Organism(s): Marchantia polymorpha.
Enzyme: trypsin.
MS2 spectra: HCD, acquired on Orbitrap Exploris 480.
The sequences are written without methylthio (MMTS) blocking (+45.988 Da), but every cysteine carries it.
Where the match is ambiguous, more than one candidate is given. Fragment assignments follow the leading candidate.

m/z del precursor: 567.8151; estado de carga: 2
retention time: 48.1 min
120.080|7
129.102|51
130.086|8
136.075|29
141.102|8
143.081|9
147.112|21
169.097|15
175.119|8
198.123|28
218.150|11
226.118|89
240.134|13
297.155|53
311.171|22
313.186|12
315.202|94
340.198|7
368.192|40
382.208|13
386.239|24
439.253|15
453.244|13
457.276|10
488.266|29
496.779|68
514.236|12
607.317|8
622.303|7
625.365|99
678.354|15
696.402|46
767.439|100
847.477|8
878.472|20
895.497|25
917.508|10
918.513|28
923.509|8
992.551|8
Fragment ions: 129.102 (y1-18); 130.086 (y1-17); 141.102 (AP-28 internal); 143.081 (b2); 147.112 (y1); 169.097 (AP internal); 198.123 (PQ-28 internal); 218.150 (y2); 226.118 (PQ internal); 240.134 (b3); 297.155 (APQ internal); 311.171 (AAPA internal); 313.186 (y7(2+)); 315.202 (y3); 340.198 (a4); 368.192 (b4); 386.239 (y4); 457.276 (y5); 488.266 (y11-17(2+)); 496.779 (y11(2+)); 607.317 (b7); 625.365 (y7); 678.354 (b8); 696.402 (y8); 767.439 (y9); 878.472 (y10-17); 895.497 (y10); 992.551 (y11)
Assignment: AAPQAAPAAAPAK
Chance of being right: 0.99
Competing matches: none
Molecular formula: C50H83N15O15 | Error: -3.2 ppm | Bonds covered: 11 of 12 | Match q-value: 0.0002